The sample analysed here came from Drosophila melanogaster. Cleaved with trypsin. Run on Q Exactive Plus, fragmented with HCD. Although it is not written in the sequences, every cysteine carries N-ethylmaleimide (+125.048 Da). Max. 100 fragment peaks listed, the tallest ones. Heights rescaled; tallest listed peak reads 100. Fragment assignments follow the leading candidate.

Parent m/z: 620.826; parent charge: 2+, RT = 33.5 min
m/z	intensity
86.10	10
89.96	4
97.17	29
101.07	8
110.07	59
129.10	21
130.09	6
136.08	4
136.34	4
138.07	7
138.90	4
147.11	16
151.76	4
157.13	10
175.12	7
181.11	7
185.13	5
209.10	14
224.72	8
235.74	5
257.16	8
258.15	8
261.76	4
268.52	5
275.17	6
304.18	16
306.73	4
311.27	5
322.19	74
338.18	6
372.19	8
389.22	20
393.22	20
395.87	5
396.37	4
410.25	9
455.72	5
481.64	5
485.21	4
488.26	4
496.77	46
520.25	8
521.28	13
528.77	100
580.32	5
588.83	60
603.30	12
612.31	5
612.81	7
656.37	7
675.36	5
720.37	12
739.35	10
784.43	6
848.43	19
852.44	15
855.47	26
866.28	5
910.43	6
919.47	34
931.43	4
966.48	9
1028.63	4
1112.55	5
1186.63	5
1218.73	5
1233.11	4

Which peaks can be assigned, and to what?
m/z 86.10: imm L/I
m/z 101.07: imm Q
m/z 110.07: imm H
m/z 129.10: y1-18
m/z 130.09: y1-17
m/z 147.11: y1
m/z 157.13: a2
m/z 181.11: int(HA-28)
m/z 185.13: b2
m/z 209.10: int(HA)
m/z 257.16: y2-18
m/z 258.15: y2-17
m/z 275.17: y2
m/z 304.18: b3-18
m/z 322.19: b3
m/z 372.19: y3-17
m/z 389.22: y3
m/z 393.22: b4
m/z 496.77: y9-64(2+)
m/z 520.25: y9-17(2+)
m/z 521.28: b5
m/z 528.77: y9(2+)
m/z 588.83: precursor-64(2+)
m/z 612.31: precursor-17(2+)
m/z 612.81: precursor-17(2+) 13C
m/z 656.37: y6-64
m/z 675.36: b7-64
m/z 720.37: y6
m/z 739.35: b7
m/z 784.43: y7-64
m/z 848.43: y7
m/z 852.44: b8
m/z 855.47: y8-64
m/z 919.47: y8
m/z 966.48: b9

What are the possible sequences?
ALHAQAM[Oxidation]INQK
P(correct): 99%
Could also be: none

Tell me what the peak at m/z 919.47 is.
What appears at m/z 919.47 is y8, namely the last 8 residues (AQAMINQK), charge 1+.

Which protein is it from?
Combover, isoform A (cmb, Q9VU76), residues 524 to 534.

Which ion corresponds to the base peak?
m/z 528.77 corresponds to y9(2+), i.e. the last 9 residues (HAQAMINQK), charge 2+.

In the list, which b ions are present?
b2, b3, b4, b5, b7, b8 and b9.